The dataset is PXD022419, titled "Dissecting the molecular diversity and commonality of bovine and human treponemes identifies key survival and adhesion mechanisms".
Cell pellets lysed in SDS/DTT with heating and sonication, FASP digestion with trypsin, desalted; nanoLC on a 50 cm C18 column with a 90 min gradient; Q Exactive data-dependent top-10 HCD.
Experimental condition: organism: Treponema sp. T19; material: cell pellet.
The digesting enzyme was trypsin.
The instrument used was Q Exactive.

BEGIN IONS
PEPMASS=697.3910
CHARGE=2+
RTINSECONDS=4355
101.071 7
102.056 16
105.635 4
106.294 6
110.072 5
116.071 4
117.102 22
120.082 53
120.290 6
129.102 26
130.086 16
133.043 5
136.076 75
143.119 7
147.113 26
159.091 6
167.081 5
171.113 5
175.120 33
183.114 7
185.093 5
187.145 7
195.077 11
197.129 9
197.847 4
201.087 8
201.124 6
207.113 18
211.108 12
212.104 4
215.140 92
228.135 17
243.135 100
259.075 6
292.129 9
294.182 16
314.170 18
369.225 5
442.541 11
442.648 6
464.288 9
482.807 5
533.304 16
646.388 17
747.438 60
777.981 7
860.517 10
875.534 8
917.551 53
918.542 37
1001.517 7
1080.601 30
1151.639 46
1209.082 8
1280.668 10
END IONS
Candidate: LEAYGLTLSSIAR
Reliability: 0.99
Mods: none; Molecular formula: C62H104N16O20; Intensity explained: 61%; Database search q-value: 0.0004; Order not fixed by the main ion series: S9-A12
Assigned peaks:
- 175.120: y1
- 533.304: y5
- 646.388: y6
- 747.438: y7
- 860.517: y8
- 917.551: y9
- 1080.601: y10
- 1151.639: y11
- 1280.668: y12
- 243.135: b2
- 314.170: b3
- 215.140: a2
- 143.119: internal GL-28
- 171.113: internal GL
- 183.114: internal LS-18
- 201.087: internal EA
- 201.124: internal LS
- 292.129: internal AYG
- 102.056: immonium E
- 136.076: immonium Y